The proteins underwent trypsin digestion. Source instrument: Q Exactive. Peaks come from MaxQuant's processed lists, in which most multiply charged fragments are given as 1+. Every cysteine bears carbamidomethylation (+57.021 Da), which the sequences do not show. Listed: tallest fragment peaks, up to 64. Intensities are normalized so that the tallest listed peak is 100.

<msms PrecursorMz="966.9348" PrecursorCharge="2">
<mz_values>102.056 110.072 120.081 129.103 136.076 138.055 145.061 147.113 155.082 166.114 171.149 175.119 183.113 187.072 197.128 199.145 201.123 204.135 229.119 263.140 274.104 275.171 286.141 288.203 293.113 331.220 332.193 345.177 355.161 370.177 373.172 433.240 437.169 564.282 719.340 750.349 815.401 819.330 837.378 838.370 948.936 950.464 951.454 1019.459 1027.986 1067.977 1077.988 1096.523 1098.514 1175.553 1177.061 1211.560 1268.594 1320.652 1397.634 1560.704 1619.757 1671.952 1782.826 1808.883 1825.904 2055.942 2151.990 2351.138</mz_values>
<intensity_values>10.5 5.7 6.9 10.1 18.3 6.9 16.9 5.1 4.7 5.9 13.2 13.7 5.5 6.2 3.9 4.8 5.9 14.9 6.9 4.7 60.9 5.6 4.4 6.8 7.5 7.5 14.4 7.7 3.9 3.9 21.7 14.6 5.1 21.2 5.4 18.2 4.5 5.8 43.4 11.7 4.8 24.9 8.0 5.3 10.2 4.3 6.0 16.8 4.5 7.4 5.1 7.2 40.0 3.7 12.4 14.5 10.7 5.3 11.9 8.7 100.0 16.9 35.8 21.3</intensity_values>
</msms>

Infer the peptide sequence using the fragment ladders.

The 2+ precursor ion, m/z 966.9348, has neutral mass 1931.855 Da.

y series | from C-terminus | start H2O + H+ (19.018):
y1 147.113: +128.095 = K
y2 204.135: +57.022 = G
y3 275.171: +71.036 = A
y4 332.193: +57.022 = G
y5 433.240: +101.047 = T
y6 564.282: +131.042 = M
y(n) 750.349: +186.067 = a gap that could be W, or A + D, or E + G
y(n) 837.378: +87.029 = S
y(n) 950.464: +113.086 = L/I
y(n) 1268.594: +318.130 = a stretch of undetermined residues
y(n) 1397.634: +129.040 = E
y(n) 1560.704: +163.070 = Y
From the final y ion to the full peptide (MH+): 372.16 = tentatively W + W

b series | from N-terminus | start H+ (1.007):
b2 145.061: +144.054 = a gap that could be G + S
b3 274.104: +129.043 = E
b4 373.172: +99.068 = V

Partial sequence: <gap 144.054>EVYE<gap 318.130>LS<gap 186.067>MTGAGK. Leu and Ile weigh the same, so both are written L.

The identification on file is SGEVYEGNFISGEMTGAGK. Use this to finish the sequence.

Gap 144.054 -> SG (144.053)
Gap 318.130 -> GNF (318.133)
Gap 186.067 -> GE (186.064)
Whole peptide: calculated 1931.857 Da, measured 1931.855.

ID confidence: 99%
Peaks accounted for:
274.104 → b3
837.378 → y9
1268.594 → y13
950.464 → y10
373.172 → b4
564.282 → y6
136.076 → Imm-Y
750.349 → y8
145.061 → b2
204.135 → y2
433.240 → y5
1560.704 → y15
332.193 → y4
1397.634 → y14
102.056 → Imm-E
129.103 → y1-H2O
345.177 → a4
293.113 → int(YE)
120.081 → Imm-F
229.119 → int(EV)
187.072 → int(GE)
201.123 → int(IS)
275.171 → y3
183.113 → int(IS-H2O)
147.113 → y1
263.140 → int(VY)
286.141 → int(GEV)
355.161 → b4-H2O